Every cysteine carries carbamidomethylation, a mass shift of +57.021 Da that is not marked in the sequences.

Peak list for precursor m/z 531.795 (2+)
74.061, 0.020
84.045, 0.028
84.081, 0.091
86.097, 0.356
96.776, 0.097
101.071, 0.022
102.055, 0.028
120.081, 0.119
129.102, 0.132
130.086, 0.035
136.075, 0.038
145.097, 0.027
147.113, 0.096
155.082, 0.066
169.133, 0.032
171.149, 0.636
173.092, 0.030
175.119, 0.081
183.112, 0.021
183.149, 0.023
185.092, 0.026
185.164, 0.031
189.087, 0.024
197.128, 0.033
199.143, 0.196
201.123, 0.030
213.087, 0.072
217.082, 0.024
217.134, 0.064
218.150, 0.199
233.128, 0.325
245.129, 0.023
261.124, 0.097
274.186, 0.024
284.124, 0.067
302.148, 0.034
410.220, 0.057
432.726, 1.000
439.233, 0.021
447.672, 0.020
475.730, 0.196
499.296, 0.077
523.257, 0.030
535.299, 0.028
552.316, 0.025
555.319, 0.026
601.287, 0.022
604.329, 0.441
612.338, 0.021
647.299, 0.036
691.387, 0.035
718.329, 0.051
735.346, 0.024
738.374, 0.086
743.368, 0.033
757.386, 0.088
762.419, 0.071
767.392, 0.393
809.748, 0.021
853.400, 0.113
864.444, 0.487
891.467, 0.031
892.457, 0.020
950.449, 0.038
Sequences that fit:
* VVPYGSLEAK, secure
Chemical formula: C49H79N11O15
Calculated monoisotopic mass: 1061.5757 Da
Cleavages seen: 5 of 9
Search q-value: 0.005
Precursor neutral mass: 1061.575 Da
Order not shown by the fragments: G5-E8
Labelled peaks: {"84.045": "Imm-E-H2O", "84.081": "Imm-K-NH3", "86.097": "Imm-L/I", "102.055": "Imm-E", "129.102": "y1-H2O", "130.086": "y1-NH3", "136.075": "Imm-Y", "147.113": "y1", "169.133": "int(VP-CO)", "171.149": "a2", "197.128": "int(VP)", "199.143": "b2", "201.123": "y2-NH3", "218.150": "y2", "233.128": "int(PY-CO)", "261.124": "int(PY)", "432.726": "y8++", "604.329": "y6", "647.299": "int(PYGSLE)", "767.392": "y7", "864.444": "y8"}

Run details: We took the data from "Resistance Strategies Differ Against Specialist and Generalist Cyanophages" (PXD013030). Protein digestion was performed with trypsin. Acquisition details: instrument Q Exactive, fragmentation HCD.